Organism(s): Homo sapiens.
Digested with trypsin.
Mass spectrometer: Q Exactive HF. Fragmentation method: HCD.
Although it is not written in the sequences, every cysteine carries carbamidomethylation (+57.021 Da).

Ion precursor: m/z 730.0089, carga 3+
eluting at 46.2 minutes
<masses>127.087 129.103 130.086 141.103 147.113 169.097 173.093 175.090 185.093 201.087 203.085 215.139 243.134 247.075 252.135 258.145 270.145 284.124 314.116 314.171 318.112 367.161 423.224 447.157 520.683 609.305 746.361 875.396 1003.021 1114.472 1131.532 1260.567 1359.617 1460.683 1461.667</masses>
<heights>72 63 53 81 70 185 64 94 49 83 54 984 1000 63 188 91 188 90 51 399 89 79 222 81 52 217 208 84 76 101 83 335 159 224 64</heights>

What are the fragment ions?
y1 147.11 | y3 423.22 | y4 609.31 | y5 746.36 | y8 1131.53 | y9 1260.57 | y11 1460.68 | b2 243.13 | b3 314.17 | y1-H2O 129.10 | y1-NH3 130.09 | y2-H2O 258.15 | a2 215.14 | internal-PA-CO 141.10 | internal-PA 169.10 | internal-AT 173.09 | internal-AM-CO 175.09 | internal-EA 201.09 | internal-AM 203.09 | internal-MD 247.08 | internal-PAT-H2O 252.14 | internal-PAT 270.15 | internal-DPA 284.12 | internal-AMD 318.11 | internal-EAMD 447.16

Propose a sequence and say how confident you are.
* IEAMDPATVEQQEHWFEK, 99%